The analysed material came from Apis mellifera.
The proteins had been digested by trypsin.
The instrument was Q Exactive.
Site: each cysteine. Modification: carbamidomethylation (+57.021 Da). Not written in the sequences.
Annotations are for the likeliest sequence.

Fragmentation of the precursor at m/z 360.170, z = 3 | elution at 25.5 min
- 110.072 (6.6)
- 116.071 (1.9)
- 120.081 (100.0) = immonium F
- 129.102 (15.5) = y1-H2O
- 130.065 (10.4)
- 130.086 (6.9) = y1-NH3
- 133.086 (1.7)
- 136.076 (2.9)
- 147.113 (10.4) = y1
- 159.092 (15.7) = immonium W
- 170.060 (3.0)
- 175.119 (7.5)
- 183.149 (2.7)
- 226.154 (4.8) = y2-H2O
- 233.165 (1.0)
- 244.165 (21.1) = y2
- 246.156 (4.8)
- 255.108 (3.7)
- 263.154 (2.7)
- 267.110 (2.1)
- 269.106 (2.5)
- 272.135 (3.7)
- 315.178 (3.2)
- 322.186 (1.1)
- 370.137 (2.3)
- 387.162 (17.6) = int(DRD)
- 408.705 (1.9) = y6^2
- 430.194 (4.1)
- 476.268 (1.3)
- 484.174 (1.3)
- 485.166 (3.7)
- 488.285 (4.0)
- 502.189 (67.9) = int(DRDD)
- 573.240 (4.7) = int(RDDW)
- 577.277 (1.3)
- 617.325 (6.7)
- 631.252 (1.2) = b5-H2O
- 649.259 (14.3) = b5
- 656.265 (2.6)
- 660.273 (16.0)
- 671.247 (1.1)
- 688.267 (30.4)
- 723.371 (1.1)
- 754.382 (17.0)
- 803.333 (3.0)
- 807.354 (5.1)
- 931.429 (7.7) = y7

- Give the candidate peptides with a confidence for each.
  FDRDDWPK
Confidence: confident, 99%
Alternative assignments: nothing close

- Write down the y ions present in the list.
  y1, y2, y6 and y7.

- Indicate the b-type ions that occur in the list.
  b5.

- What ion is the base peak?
  That's immonium F at m/z 120.081, in other words the immonium ion of phenylalanine.

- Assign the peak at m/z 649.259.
  The signal at m/z 649.259 corresponds to b5, namely the first 5 residues (FDRDD), charge 1+.